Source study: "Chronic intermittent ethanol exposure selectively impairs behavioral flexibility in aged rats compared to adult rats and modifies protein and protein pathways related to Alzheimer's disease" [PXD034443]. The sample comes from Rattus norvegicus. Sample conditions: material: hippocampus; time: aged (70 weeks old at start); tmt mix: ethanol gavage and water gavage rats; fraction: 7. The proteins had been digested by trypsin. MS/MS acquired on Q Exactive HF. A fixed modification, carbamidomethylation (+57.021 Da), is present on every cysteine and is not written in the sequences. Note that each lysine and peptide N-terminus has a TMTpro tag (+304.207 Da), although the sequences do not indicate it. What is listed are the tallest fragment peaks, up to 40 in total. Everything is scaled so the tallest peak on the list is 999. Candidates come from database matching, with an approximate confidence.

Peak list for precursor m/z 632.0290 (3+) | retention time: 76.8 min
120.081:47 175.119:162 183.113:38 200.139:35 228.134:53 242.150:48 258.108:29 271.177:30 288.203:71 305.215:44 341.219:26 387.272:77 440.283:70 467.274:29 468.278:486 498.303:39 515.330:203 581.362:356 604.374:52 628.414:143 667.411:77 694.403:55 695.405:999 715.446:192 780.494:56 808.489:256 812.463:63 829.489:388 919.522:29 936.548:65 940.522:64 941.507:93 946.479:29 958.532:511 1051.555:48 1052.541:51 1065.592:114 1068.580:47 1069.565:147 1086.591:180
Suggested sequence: YLNLQENSIQVIR
Assignment confidence: 99%
Not ruled out: none close
Modified residues: only the fixed ones
Elemental formula: C78[13C]7H141N21[15N]2O25
Monoisotopic mass: 1893.0645 Da
Cleavages seen: 12 of 12
From protein: Leucine-rich repeat-containing protein 4B (Lrrc4b, P0CC10)
Residues: 92-104
Protein's organism: Rattus norvegicus
Residues whose order the peaks leave open: none
Interpreted peaks: y1 175.12, internal-LN-CO 200.14, internal-LN 228.13, internal-LQ 242.15, internal-QE 258.11, y2-NH3 271.18, y2 288.20, intact tag 305.22, internal-LNL 341.22, y3 387.27, a1 440.28, b1 468.28, y4-NH3 498.30, y4 515.33, b2 581.36, y5 628.41, a3 667.41, b3 695.41, y6 715.45, a4 780.49, b4 808.49, y7-NH3 812.46, y7 829.49, b5-NH3 919.52, b5 936.55, y8-H2O 940.52, y8-NH3 941.51, y8 958.53, b6 1065.59, y9-H2O 1068.58, y9-NH3 1069.57, y9 1086.59